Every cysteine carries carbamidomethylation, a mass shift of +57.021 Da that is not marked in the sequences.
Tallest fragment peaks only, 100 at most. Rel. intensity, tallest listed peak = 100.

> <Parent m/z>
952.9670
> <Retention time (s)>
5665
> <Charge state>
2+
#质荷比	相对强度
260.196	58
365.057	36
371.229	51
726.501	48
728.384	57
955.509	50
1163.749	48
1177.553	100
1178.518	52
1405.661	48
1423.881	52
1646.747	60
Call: KIEEDLGGLDACTNELK, probability 0.90
PTMs: only the fixed ones
Formula: C79H133N21O31S
Precursor mass error: -0.1 ppm
Share of listed intensity explained: 55%
Bond coverage: 5 of 16
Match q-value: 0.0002
Protein: Superoxide dismutase [Fe] (sodB, O67470)
Position in protein: 104-120
Observed mass: 1903.919 Da
Order taken from the database: K1-E3, D5-L6, G7-L9, D10-E15, L16-K17
Peak assignments: y11 (1177.553); y2 (260.196); b6 (728.384); b3 (371.229); b9 (955.509); y13 (1405.661)

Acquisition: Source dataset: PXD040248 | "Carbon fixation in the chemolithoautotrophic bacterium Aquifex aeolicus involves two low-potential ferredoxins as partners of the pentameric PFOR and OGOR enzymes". Origin (species): Aquifex aeolicus. Sample details: strain: VF5; material: cells; medium: SME mineral medium with H2/CO2 and thiosulfate; time: late exponential phase; extract: soluble fraction. Proteins were digested with trypsin. MS/MS on Q Exactive, fragmentation by HCD.